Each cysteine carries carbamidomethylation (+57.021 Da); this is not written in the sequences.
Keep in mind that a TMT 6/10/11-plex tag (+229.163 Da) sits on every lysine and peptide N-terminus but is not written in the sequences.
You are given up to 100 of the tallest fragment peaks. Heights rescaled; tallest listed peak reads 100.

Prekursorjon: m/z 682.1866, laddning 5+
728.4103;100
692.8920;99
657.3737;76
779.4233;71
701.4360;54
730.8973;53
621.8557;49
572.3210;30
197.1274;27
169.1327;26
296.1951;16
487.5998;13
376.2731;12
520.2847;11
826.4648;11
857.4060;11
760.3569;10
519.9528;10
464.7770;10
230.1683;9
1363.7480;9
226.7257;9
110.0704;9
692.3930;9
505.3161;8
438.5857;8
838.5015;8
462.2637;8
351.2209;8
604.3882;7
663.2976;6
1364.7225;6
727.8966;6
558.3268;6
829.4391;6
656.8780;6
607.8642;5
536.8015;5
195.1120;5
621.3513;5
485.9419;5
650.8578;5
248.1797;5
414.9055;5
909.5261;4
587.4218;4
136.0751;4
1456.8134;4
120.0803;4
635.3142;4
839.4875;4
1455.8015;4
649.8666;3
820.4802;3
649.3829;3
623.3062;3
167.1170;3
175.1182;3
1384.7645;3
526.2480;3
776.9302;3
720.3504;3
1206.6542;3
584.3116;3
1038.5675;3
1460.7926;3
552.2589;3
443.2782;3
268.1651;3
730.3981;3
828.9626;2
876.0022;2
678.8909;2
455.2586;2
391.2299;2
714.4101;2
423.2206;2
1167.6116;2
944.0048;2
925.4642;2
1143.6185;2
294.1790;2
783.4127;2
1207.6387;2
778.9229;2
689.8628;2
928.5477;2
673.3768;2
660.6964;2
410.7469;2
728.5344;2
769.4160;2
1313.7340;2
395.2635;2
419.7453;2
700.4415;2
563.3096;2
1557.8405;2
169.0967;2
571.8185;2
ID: KPEDGSAVAAAPVVVPPPVEEAHPVEK
Reliability: 99%
PTMs: only the fixed ones
Elemental formula: C146[13C]12H255N34[15N]3O45
Theoretical neutral mass: 3405.9116 Da
Precursor error: -4.4 ppm
Cleavages seen: 22 of 26
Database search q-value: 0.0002
Protein's organism: Arabidopsis thaliana
Measured neutral mass: 3405.897 Da
Stretches of unproven order: P2-D4, G5-S6, P18-V19
Peak annotations:
* 110.0704 = immonium H
* 167.1170 = internal PP-CO
* 169.0967 = internal AP
* 169.1327 = internal PV-CO
* 195.1120 = internal PP
* 197.1274 = internal PV
* 230.1683 = whole tag
* 268.1651 = internal APV
* 294.1790 = y3-NH3^2
* 296.1951 = internal PVV
* 351.2209 = y4^2
* 376.2731 = y1
* 391.2299 = internal VPPP
* 395.2635 = internal PVVV
* 410.7469 = y5-H2O^2
* 419.7453 = y5^2
* 423.2206 = internal PPVE
* 464.7770 = b4^2
* 487.5998 = y11^3
* 505.3161 = y2
* 519.9528 = y12^3
* 520.2847 = y12^3 isotope
* 526.2480 = internal PVEEA
* 536.8015 = b6^2
* 552.2589 = internal PPVEE
* 563.3096 = b7-H2O^2
* 572.3210 = b7^2
* 584.3116 = y8^2
* 587.4218 = b1
* 604.3882 = y3
* 621.8557 = b8^2
* 623.3062 = internal PPVEEA
* 657.3737 = b9^2
* 663.2976 = internal PVEEAH
* 673.3768 = y10-H2O^2
* 692.8920 = b10^2
* 701.4360 = y4
* 728.4103 = b11^2
* 730.8973 = y11^2
* 776.9302 = b12^2
* 779.4233 = y12^2
* 820.4802 = y5-H2O
* 826.4648 = b13^2
* 828.9626 = y13^2
* 838.5015 = y5
* 876.0022 = b14^2
* 909.5261 = y6
* 928.5477 = b4
* 1038.5675 = y7
* 1143.6185 = b7
* 1167.6116 = y8
* 1313.7340 = b9
* 1363.7480 = y10
* 1384.7645 = b10
* 1455.8015 = b11
* 1456.8134 = b11 isotope
* 1460.7926 = y11
* 1557.8405 = y12

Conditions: Species sampled: Arabidopsis thaliana. Conditions of this sample: material: whole seedlings. The protease here was trypsin. The peptide ions were fragmented by HCD; the mass spectrometer was Q Exactive.